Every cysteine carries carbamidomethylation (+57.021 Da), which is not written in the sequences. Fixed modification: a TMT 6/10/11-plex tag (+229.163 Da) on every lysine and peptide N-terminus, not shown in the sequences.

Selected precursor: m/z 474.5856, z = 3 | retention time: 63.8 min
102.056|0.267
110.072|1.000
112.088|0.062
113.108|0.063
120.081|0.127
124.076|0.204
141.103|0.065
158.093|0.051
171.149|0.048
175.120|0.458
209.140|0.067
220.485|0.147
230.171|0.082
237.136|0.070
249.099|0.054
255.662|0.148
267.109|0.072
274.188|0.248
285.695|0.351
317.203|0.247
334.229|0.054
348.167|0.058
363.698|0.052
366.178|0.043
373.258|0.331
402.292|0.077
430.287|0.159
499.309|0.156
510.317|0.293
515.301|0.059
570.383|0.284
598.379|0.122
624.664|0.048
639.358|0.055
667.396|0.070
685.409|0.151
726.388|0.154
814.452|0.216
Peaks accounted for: y1 at 175.120; y2 at 274.188; y3 at 373.258; y4 at 510.317; y4++ at 255.662; y5 at 639.358; y6 at 726.388; y6++ at 363.698; b1 at 317.203; b2 at 430.287; y1-NH3 at 158.093; b3-H3PO4 at 499.309; b4-H3PO4 at 598.379; b5-H3PO4 at 685.409; b6-H3PO4 at 814.452; a2 at 402.292; internal HV-CO at 209.140; internal HV at 237.136; internal EH-H2O at 249.099; internal EH at 267.109; internal EHV-H2O at 348.167; internal EHV at 366.178; immonium E at 102.056; immonium H at 110.072; immonium R-NH3 at 112.088; whole tag at 230.171
Peptide call: SIS[Phospho]VSEHVVR, firm, 99%
Elemental formula: C55[13C]4H102N16[15N]O21P
Calculated mass: 1420.7278 Da
Bond coverage: 8 of 9
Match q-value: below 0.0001
Species: Mus musculus
Residues whose order the peaks leave open: S3-V4

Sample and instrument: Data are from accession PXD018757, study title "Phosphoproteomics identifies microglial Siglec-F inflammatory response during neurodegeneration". In terms of species, the sample is from Mus musculus. Sample details: method: TMT labelled, phosphopeptide enrichment, LC-MS/MS. Protein digestion was performed with trypsin. These are HCD spectra.